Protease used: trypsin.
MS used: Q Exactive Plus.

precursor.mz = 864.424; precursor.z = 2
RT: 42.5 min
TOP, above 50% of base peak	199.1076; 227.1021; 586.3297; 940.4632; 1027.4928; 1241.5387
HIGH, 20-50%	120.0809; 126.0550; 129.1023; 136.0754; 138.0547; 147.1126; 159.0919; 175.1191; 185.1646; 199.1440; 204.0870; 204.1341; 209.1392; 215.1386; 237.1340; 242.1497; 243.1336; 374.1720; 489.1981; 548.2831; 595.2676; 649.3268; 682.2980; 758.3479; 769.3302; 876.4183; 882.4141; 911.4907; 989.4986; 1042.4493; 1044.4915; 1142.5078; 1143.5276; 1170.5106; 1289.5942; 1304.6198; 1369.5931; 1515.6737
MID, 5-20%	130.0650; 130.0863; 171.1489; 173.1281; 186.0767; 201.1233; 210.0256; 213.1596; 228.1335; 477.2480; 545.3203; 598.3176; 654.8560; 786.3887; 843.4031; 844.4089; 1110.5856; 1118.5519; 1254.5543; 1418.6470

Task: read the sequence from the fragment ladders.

For the precursor at m/z 864.424 in charge state 2+, the neutral mass is 1726.833 Da.

y series (read from the C-terminus; start 19.018, water plus a proton):
y1 147.1126: +128.0948 = K
y2 204.1341: +57.0215 = G
y4 477.2480: +273.1139 = a gap that fits C(+57.02) + L/I, or S + W (order open)
y5 548.2831: +71.0351 = A
y6 649.3268: +101.0437 = T
y7 786.3887: +137.0619 = H
y8 843.4031: +57.0144 = G
y9 940.4632: +97.0601 = P
y10 1027.4928: +87.0296 = S
y11 1142.5078: +115.0150 = D
y12 1289.5942: +147.0864 = F
y13 1418.6470: +129.0528 = E
Remaining mass between the last y ion and MH+: 309.19 = a stretch of undetermined residues

b series, read from the N-terminus, beginning at a proton (1.007):
b2 213.1596: +212.1523 = a gap that fits L/I + V (order open)
b 586.3297: +373.1701 = a stretch of undetermined residues

Between the cleavages of b 213.1596 and y 1418.6470, by the precursor mass: 97.04 = P

Putting the steps together: [212.1523]PEFDSPGHTA[273.1139]GK. This is not a full sequence.

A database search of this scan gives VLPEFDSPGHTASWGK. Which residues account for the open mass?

VL accounts for the 212.1523 gap (calc. 212.152).
SW accounts for the 273.1139 gap (calc. 273.111).
The peptide's calculated mass is 1726.831 Da.

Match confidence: near certain
Annotated peaks: 120.0809 = immonium F, 129.1023 = y1-H2O, 130.0863 = y1-NH3, 147.1126 = y1, 159.0919 = immonium W, 185.1646 = a2, 204.1341 = y2, 213.1596 = b2, 374.1720 = internal PEF, 477.2480 = y4, 489.1981 = internal PEFD, 548.2831 = y5, 586.3297 = b5, 649.3268 = y6, 758.3479 = y14++, 786.3887 = y7, 843.4031 = y8, 844.4089 = y8 isotope, 940.4632 = y9, 1027.4928 = y10, 1142.5078 = y11, 1289.5942 = y12, 1418.6470 = y13, 1515.6737 = y14